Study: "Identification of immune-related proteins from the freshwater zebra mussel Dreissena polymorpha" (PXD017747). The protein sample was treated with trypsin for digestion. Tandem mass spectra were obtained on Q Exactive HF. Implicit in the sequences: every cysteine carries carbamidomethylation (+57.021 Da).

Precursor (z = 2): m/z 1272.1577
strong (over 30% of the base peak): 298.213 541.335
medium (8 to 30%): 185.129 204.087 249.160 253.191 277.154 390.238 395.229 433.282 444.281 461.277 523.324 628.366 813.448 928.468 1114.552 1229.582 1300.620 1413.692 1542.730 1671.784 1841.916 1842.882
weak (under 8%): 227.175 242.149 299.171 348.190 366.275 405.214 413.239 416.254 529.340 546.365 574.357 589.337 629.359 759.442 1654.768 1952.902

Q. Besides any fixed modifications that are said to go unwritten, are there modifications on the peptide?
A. No.

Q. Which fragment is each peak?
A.
ion	m/z
y4	444.281
y5	541.335
y6	628.366
y8	813.448
y9	928.468
y10	1114.552
y11	1229.582
y12	1300.620
y13	1413.692
y14	1542.730
y15	1671.784
b2	185.129
b3	298.213
b4	461.277
b5	574.357
b7	759.442
y5-H2O	523.324
y15-NH3	1654.768
a4	433.282
a5	546.365
internal-LL	227.175
internal-IQ	242.149
internal-LY-CO	249.160
internal-LY	277.154
internal-IQG	299.171
internal-LLY	390.238
internal-PPTV	395.229
internal-YIQ	405.214

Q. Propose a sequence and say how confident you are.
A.
#1 ALLYIQGLEELADWDGQSPPTVK (99%)

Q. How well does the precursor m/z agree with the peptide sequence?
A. The calculated value is m/z 1272.1550, and the resulting error is +2.1 ppm.